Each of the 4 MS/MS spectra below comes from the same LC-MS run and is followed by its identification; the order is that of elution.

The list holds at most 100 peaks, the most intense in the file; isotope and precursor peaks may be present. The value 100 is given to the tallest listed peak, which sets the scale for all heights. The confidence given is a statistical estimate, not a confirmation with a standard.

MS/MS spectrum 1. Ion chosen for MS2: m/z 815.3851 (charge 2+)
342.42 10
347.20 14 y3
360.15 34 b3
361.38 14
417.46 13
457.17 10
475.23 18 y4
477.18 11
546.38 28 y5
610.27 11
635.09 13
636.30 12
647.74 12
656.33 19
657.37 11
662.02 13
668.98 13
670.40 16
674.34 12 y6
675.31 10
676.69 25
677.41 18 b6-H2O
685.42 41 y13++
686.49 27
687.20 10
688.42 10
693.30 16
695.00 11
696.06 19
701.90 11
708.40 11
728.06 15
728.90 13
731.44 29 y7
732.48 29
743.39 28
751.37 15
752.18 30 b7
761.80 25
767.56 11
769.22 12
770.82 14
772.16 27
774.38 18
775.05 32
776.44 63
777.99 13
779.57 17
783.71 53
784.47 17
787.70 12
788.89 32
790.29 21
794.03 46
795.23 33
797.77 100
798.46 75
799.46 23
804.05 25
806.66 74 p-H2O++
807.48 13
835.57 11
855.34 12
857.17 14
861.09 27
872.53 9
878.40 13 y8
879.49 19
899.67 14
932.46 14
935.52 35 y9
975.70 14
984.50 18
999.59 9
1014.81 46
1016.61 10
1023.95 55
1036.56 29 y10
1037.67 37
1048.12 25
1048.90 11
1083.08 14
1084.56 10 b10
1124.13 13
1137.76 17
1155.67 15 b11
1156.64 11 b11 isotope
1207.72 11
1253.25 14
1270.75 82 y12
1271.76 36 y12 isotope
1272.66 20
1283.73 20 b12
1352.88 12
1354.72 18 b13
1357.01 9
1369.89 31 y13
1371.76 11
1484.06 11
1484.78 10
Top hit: M(+15.99)IVSM(+15.99)TGFGQAQAEK (prob. 0.99)
Molecular formula: C68H112N18O24S2; Intensity explained: 27%; Measured neutral mass: 1628.756 Da

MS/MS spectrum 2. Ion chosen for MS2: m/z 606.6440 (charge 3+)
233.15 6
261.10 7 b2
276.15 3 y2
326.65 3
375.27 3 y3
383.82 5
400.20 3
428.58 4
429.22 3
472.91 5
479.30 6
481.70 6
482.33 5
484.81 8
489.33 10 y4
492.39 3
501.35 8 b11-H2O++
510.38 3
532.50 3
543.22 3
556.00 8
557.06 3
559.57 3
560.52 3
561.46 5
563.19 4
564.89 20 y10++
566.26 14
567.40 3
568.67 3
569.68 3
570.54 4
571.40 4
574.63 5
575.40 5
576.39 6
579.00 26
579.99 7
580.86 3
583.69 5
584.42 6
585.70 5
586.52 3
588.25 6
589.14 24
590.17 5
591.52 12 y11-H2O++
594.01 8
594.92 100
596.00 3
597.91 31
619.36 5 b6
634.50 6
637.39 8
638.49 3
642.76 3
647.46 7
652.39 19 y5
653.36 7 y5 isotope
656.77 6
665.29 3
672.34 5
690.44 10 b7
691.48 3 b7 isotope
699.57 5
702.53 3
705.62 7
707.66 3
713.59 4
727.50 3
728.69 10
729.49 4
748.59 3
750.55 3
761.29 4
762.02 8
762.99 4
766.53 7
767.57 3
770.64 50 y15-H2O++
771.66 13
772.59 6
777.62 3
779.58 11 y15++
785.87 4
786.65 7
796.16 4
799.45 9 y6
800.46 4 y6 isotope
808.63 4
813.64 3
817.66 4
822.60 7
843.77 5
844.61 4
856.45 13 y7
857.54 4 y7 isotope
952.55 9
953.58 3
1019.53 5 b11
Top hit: IFSGTLAGNTGFYNVTR (prob. 0.99)
Molecular formula: C82H124N22O25; Intensity explained: 27%; Measured neutral mass: 1816.910 Da

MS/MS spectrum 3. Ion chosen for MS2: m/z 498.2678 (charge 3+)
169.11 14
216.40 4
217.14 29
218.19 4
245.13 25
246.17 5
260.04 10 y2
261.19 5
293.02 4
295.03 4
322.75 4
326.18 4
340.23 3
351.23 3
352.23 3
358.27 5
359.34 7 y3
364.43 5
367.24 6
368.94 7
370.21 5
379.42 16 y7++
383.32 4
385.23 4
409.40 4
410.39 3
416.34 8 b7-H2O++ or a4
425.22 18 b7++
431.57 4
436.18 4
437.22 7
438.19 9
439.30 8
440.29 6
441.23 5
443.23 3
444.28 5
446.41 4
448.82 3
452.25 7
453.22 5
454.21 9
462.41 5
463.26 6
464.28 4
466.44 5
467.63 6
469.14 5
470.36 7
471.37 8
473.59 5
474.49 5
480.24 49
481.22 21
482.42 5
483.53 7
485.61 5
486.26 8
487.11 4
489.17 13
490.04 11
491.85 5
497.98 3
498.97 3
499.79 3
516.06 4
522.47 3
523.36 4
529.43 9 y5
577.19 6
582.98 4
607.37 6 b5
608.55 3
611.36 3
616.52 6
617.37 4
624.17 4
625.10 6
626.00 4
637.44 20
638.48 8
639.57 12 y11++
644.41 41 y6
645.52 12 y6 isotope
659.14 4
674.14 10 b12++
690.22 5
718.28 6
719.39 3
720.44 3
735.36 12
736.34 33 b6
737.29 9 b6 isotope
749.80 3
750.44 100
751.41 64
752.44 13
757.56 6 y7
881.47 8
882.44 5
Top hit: NTLDYEIDGIVIK (prob. 0.99)
Molecular formula: C67H109N15O23; Intensity explained: 21%; Measured neutral mass: 1491.782 Da

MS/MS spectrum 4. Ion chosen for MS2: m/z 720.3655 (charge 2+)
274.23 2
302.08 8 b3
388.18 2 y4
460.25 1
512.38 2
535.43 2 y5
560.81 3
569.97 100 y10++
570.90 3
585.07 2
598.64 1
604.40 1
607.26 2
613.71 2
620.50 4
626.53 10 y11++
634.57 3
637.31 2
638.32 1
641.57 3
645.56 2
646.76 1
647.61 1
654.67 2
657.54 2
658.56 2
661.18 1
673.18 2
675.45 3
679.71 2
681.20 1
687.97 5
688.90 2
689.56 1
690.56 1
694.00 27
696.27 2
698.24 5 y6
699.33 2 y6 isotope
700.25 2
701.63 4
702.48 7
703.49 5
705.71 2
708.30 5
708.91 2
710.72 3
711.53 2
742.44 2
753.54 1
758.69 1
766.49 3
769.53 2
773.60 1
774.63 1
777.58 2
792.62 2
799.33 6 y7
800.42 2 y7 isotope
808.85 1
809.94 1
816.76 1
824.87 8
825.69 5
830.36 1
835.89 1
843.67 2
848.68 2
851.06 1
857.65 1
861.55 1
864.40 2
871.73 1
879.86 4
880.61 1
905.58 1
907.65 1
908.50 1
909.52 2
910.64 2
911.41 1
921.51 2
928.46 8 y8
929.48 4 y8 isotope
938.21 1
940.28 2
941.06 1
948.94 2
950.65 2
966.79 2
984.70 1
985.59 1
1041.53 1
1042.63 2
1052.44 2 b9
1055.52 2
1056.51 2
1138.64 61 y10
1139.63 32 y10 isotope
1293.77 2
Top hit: MGIPIETYFGPSK (prob. 0.99)
Molecular formula: C67H102N14O19S; Intensity explained: 55%; Measured neutral mass: 1438.716 Da

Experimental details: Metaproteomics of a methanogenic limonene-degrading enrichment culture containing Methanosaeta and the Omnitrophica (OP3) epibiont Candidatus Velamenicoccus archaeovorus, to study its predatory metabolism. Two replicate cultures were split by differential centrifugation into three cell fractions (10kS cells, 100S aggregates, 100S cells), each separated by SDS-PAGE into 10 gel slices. Sample conditions: run type: fraction series; organism: Methanosaeta and Candidatus Velamenicoccus archaeovorus (enrichment culture); material: cells; medium: methanogenic medium with limonene as carbon source; fraction: gel slice 01. The proteins underwent trypsin digestion. Mass spectrometer: LTQ Orbitrap Velos. Fragmentation method: CID. Low-resolution MS/MS; allow 0.5 m/z on fragment masses.